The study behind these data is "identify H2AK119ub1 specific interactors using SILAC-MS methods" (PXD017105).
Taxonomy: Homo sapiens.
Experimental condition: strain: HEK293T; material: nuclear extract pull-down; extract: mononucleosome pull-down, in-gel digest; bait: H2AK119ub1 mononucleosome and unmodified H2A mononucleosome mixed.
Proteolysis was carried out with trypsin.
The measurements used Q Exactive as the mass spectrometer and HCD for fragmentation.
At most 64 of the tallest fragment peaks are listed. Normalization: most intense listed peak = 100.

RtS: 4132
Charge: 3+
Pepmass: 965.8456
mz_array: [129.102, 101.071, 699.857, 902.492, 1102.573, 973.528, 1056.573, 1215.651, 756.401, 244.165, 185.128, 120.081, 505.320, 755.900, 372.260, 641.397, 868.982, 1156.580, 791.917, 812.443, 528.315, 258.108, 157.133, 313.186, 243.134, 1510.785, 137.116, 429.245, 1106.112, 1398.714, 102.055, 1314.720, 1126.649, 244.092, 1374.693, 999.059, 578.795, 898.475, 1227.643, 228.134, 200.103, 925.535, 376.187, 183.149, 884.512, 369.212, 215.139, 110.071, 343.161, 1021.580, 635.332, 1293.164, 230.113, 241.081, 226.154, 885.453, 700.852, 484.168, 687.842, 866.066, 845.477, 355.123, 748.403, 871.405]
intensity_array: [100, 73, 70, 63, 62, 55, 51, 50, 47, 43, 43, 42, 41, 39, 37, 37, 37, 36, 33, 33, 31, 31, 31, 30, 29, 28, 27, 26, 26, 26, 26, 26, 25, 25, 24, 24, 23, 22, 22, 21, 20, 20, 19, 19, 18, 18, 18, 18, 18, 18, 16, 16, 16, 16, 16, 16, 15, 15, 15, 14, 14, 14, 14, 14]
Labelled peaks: y4 (505.320), y7 (884.512), y8 (1021.580), y13 (1510.785), y13²⁺ (755.900), y14²⁺ (812.443), y15²⁺ (868.982), y16²⁺ (925.535), y17²⁺ (999.059), y18²⁺ (1056.573), y19²⁺ (1106.112), y21²⁺ (1227.643), b2 (185.128), b3 (313.186), y1-H2O (137.116), a2 (157.133), internal LGG (228.134), internal NEV (343.161), internal DFI (376.187), immonium Q (101.071), immonium E (102.055), immonium H (110.071), immonium F (120.081), y13²⁺+i (756.401)
Sequence: LAQENEVDFILLGGDLFHENK[+8.0142]PSR[+10.0083]K[+8.0142] (confidence 0.99)
Modified residues: a heavy SILAC label on K21, a heavy SILAC label on R24 and a heavy SILAC label on K25
Elemental formula: C110[13C]18H201N27[15N]8O40
Theoretical neutral mass: 2894.5137 Da
Protein match: Double-strand break repair protein MRE11 (MRE11, P49959)
Location: 46-70
Measured neutral mass: 2894.515 Da